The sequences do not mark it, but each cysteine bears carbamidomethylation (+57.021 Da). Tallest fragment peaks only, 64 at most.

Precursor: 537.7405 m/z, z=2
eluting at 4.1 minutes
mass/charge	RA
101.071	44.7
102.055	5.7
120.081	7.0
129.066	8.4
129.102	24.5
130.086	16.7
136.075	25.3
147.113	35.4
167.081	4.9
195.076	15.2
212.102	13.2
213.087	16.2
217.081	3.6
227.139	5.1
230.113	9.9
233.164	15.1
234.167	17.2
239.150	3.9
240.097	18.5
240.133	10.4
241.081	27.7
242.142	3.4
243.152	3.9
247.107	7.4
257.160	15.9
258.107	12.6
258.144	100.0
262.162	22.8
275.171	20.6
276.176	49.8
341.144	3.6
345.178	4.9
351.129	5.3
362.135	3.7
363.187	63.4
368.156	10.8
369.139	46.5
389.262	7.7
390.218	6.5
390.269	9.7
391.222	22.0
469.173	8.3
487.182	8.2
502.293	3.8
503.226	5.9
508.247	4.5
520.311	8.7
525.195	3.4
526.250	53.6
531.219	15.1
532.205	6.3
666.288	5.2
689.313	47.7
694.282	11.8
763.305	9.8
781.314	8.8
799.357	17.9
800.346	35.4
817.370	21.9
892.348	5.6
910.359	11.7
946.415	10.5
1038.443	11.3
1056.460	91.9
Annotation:
- 147.113: y1+ +K
- 363.187: y3+ +SE
- 526.250: y4+ +Y
- 689.313: y5+ +Y
- 817.370: y6+ +Q
- 946.415: y7+ +E
- 258.107: b2+ +QE
- 129.102: y1-H2O+
- 130.086: y1-NH3+
- 258.144: y2-H2O+
- 345.178: y3-H2O+
- 799.357: y6-H2O+
- 800.346: y6-NH3+
- 240.097: b2-H2O+
- 241.081: b2-NH3+
- 368.156: b3-H2O+
- 369.139: b3-NH3+
- 531.219: b4-H2O+
- 532.205: b4-NH3+
- 694.282: b5-H2O+
- 781.314: b6-H2O+
- 910.359: b7-H2O+
- 101.071: a1+
- 230.113: a2+
- 217.081: internal SE
- 102.055: E immonium
- 136.075: Y immonium
Proposed sequence: QEQYYSEK, 99%
Modifications: none
Molecular formula: C47H67N11O18
Calculated monoisotopic mass: 1073.4666 Da
Cleavages seen: 6 of 7
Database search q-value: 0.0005
Precursor neutral mass: 1073.466 Da
Residues the ladder does not order: S6-E7

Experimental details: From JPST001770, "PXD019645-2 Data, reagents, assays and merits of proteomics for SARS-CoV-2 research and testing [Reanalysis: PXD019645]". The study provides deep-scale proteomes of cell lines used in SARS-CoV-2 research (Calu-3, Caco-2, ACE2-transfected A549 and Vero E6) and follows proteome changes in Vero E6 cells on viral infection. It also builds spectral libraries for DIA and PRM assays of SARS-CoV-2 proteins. Enzymatic digestion was performed using trypsin. Instrument used: Orbitrap Fusion Lumos.